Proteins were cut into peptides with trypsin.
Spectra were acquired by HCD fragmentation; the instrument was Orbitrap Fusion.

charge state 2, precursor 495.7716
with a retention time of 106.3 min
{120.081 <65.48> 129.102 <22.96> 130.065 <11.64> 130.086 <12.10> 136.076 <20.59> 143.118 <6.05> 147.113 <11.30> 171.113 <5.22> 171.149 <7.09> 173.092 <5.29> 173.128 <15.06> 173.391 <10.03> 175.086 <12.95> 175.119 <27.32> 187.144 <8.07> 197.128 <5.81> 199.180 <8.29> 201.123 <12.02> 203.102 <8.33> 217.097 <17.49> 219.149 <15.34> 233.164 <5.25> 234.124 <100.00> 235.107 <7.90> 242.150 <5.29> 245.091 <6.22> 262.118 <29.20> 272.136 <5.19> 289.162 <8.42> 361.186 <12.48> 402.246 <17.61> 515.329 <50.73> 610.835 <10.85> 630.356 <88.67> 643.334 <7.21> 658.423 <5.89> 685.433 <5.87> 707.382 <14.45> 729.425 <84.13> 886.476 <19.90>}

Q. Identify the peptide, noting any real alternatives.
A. NFVDLINR (very high, 99%)

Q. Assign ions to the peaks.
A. 120.081 -> Imm-F, 175.119 -> y1, 234.124 -> a2, 245.091 -> b2-NH3, 262.118 -> b2, 272.136 -> y2-NH3, 289.162 -> y2, 361.186 -> b3, 402.246 -> y3, 515.329 -> y4, 630.356 -> y5, 729.425 -> y6

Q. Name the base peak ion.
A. The peak at m/z 234.124 is assigned to a2, which represents the first 2 residues (NF), charge 1+, minus CO.

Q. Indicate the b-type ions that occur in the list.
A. b2 and b3.